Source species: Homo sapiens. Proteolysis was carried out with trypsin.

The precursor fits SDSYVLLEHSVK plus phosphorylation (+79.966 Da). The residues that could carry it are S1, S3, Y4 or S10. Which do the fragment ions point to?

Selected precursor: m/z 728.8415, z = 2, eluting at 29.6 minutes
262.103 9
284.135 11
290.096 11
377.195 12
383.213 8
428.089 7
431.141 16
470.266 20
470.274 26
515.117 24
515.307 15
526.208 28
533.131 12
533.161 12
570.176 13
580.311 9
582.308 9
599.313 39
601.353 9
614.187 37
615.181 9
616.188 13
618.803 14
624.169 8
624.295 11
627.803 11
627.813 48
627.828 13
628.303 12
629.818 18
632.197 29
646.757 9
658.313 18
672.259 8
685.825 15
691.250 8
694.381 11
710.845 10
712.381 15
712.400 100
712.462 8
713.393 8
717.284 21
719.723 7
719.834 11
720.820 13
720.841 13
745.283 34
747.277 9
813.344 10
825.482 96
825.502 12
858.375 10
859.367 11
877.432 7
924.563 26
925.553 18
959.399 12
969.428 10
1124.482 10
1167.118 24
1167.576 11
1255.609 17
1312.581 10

With the modification on Y4 there is a fit to b(3)+ at 290.096 and y(9)+ at 1167.576; with it on S3 there is not. Evidence: b(3)+ at 290.096, y(10)++ at 627.813 and y(9)+ at 1167.576. Fits Y4. Does not fit S1. The ion evidence from y(5)+ at 599.313, y(6)+ at 712.400 and y(7)+ at 825.482 matches a modified Y4 and not a modification on S10. Position of the modification: Y4. Written out: SDSY[+79.9663]VLLEHSVK.

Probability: 99%
Peaks accounted for: a(3)+ = 262.10; b(3)+ = 290.10; y(4)+ = 470.27; b(4)-H2O+ = 515.12; b(4)+ = 533.13; y(5)+ = 599.31; b(5)-H2O+ = 614.19; y(10)-H2O++ = 618.80; y(10)++ = 627.81; b(5)+ = 632.20; y(6)-H2O+ = 694.38; y(6)+ = 712.40; a(6)+ = 717.28; parent-H2O++ = 719.83; b(6)+ = 745.28; y(7)+ = 825.48; b(7)+ = 858.38; y(8)+ = 924.56; b(9)+ = 1124.48; y(9)+ = 1167.58